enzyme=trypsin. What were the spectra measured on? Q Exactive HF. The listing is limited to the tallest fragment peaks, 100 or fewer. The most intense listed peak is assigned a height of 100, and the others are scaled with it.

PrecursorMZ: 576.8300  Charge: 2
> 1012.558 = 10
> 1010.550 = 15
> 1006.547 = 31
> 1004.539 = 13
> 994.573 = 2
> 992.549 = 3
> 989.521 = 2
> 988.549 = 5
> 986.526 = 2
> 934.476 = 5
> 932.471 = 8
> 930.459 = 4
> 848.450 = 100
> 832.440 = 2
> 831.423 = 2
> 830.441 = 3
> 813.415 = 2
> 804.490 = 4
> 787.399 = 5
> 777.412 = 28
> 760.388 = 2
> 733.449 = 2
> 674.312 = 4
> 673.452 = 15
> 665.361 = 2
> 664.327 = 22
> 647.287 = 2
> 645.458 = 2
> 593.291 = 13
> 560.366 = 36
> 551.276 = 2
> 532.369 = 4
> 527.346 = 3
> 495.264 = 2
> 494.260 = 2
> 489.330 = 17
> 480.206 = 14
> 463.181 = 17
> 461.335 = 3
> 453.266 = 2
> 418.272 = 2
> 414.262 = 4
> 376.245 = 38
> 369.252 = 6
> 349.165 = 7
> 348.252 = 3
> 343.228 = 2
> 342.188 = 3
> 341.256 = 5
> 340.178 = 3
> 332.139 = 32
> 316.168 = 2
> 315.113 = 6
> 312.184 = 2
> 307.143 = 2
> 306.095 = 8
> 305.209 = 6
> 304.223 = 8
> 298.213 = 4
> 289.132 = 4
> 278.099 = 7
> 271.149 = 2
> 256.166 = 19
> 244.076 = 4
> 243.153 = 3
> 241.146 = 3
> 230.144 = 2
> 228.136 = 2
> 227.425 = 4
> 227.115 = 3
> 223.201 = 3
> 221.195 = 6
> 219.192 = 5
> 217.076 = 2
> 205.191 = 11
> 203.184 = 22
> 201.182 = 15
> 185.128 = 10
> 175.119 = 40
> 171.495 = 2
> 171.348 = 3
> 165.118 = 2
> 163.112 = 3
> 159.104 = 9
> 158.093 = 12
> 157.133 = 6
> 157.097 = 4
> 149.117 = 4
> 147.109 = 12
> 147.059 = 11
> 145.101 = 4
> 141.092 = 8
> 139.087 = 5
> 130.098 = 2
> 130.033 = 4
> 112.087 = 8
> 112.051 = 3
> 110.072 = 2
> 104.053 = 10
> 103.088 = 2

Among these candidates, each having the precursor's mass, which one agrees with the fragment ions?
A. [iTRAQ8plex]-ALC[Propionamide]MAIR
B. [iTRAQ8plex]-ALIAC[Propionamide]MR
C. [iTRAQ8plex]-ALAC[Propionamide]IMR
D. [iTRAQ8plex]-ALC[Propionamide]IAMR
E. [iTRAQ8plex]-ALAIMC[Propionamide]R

E, sequence [iTRAQ8plex]-ALAIMC[Propionamide]R. Matched fragment ions of the b and y series: 5 for A, 7 for B, 7 for C, 5 for D and 11 for E.

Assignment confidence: 0.90
Annotation:
m/z 175.12: y1
m/z 349.17: y2
m/z 480.21: y3
m/z 593.29: y4
m/z 664.33: y5
m/z 777.41: y6
m/z 376.25: b1
m/z 489.33: b2
m/z 560.37: b3
m/z 673.45: b4
m/z 804.49: b5
m/z 158.09: y1-17
m/z 332.14: y2-17
m/z 463.18: y3-17
m/z 760.39: y6-17
m/z 348.25: a1
m/z 461.34: a2
m/z 532.37: a3
m/z 645.46: a4
m/z 298.21: internal LAI
m/z 316.17: internal AIM
m/z 104.05: Imm-M
m/z 112.09: Imm-R-17